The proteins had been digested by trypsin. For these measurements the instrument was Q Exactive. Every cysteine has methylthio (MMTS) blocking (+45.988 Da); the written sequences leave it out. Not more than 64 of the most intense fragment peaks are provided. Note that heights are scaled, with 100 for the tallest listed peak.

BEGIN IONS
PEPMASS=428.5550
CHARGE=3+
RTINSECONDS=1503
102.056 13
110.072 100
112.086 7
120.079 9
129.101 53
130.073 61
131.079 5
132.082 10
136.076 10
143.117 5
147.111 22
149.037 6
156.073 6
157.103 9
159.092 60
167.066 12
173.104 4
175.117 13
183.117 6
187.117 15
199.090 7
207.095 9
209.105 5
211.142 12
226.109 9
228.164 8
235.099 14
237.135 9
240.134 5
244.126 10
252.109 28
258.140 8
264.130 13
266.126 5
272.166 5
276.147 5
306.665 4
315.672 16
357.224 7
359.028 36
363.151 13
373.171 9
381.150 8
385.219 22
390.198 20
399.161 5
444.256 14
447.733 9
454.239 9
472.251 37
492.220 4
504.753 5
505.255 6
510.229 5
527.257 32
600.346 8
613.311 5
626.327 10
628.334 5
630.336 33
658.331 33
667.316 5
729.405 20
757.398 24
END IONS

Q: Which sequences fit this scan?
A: RVESWVHNEK, probability 0.99

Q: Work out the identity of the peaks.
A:
y_1: 147.111
y_3: 390.198
y_4: 527.257
y_4^2: 264.130
y_5: 626.327
b_3: 385.219
b_4: 472.251
b_5: 658.331
b_6: 757.398
b_7^2: 447.733
b_8^2: 504.753
y_1-H2O: 129.101
y_3-NH3: 373.171
y_4-NH3: 510.229
b_2-NH3^2: 120.079
b_4-H2O: 454.239
a_3: 357.224
a_4: 444.256
a_5: 630.336
a_6: 729.405
internal-VH: 237.135
internal-HN: 252.109
internal-HNE: 381.150
imm E: 102.056
imm H: 110.072
imm R-NH3: 112.086
imm W: 159.092
b_8^2 iso1: 505.255

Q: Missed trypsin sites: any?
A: Number missed: 1, directly after R1.